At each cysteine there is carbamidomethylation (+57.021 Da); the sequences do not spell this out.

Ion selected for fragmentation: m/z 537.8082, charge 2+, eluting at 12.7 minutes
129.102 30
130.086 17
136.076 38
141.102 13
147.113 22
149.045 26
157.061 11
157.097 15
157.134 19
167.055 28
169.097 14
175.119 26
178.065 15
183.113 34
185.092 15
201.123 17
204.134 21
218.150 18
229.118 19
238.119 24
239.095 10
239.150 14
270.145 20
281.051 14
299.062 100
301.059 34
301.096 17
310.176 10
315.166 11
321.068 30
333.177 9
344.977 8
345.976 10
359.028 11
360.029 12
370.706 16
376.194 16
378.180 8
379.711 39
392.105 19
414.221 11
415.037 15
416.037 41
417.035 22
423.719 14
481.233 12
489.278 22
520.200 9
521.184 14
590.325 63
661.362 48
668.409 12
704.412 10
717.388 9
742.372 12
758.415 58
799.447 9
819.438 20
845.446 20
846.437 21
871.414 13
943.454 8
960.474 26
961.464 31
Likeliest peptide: VRDIAIMTR - 90%
Mods: none
Intensity explained: 7%
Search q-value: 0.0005
Protein: ATPase family AAA domain-containing protein 3C (ATAD3C, Q5T2N8)
Residues: 153-161
Neutral mass: 1073.602 Da
Stretches of unproven order: V1-R2, I4-I6
Interpreted peaks: 175.119 y1 | 704.412 y6 | 819.438 y7 | 668.409 b6 | 799.447 b7 | 239.150 b2-NH3

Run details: The sample was taken from Homo sapiens. Recorded for this sample: material: oocyte (single cell); time: metaphase II; treatment: in vivo maturation. The digestion used trypsin. Run on Q Exactive HF, fragmented with HCD.